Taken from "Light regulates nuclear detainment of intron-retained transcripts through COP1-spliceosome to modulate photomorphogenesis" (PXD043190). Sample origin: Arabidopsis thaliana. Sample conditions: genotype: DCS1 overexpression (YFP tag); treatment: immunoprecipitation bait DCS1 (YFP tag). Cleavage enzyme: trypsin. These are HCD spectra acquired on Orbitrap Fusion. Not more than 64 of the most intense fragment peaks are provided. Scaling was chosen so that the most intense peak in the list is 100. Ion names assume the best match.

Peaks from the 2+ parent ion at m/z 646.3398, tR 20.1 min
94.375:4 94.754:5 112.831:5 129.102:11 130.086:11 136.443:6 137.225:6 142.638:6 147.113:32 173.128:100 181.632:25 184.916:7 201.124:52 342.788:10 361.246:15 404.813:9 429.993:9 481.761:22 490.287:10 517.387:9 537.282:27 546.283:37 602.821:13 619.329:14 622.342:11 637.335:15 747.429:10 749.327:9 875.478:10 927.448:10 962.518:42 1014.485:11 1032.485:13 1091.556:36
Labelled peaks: 147.113: y1 +K, 361.246: y3 +TI, 490.287: y4 +E, 619.329: y5 +E, 747.429: y6 +K, 875.478: y7 +Q, 962.518: y8 +S, 481.761: y8(2+), 1091.556: y9 +E, 546.283: y9(2+), 602.821: y10(2+) +L, 201.124: b2 +SL, 1032.485: b9, 129.102: y1-H2O, 130.086: y1-NH3, 537.282: y9-H2O(2+), 173.128: a2, 637.335: p-H2O(2+)
Likeliest peptide: SLESQKEETIK
Confidence: near certain
Mods: none
Calculated mass: 1290.6667 Da
Share of listed intensity explained: 77%
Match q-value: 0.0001
Observed mass: 1290.665 Da